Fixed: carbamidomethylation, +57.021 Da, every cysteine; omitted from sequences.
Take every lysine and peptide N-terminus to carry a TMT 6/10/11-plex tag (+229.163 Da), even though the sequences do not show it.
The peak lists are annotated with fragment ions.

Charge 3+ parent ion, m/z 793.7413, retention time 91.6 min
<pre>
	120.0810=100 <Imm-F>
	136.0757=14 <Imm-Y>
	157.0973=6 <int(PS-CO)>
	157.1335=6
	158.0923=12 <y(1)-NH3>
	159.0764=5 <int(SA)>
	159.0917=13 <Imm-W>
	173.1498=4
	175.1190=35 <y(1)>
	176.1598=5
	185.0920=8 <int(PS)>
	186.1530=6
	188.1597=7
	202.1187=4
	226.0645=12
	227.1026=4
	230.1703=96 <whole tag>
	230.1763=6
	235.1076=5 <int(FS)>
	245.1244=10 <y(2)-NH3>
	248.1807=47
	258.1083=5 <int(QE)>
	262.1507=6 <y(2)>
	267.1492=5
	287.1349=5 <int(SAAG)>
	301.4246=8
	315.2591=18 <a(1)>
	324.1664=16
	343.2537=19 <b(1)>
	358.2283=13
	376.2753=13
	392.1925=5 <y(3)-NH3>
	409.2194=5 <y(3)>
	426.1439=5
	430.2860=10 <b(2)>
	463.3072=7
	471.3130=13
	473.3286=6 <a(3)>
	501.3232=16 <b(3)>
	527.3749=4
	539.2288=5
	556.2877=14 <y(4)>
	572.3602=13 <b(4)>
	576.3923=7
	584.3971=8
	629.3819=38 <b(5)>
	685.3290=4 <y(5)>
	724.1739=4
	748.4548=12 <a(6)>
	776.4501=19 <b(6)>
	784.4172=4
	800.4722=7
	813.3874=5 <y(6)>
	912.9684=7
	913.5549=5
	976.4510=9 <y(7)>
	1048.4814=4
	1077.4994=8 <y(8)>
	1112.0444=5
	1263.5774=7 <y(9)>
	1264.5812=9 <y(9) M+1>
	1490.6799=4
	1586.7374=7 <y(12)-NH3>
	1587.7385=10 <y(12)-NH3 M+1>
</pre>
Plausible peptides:
  ISAAGFPSRWTYQEFFSR [high, 99%]
Mods: only the fixed ones | Molecular formula: C109[13C]4H160N27[15N]O29 | Precursor error: +0.4 ppm | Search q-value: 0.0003 | Source protein: Unconventional myosin-Va (Myo5a, Q99104) | Location: 692-709 | Measured neutral mass: 2378.202 Da
Apparently also in the isolation window: QLITDLVISK, 2+, precursor 794.51. Ions: y(1) 376.2753, y(2) 463.3072, b(2) 471.3130, y(3) 576.3923, b(3) 584.3971, b(5) 800.4722, b(6) 913.5549

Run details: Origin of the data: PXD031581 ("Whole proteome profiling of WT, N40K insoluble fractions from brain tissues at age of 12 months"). Sample organism: Mus musculus. Sample conditions: run type: fraction series; material: hippocampus; time: 12 months of age; extract: RIPA-insoluble fraction (8 M urea, 2% SDS); tmt mix: wild type and N40K transgenic; fraction: 32. Enzymatic digestion was performed using trypsin. Fragment spectra were generated by HCD and measured on Q Exactive HF.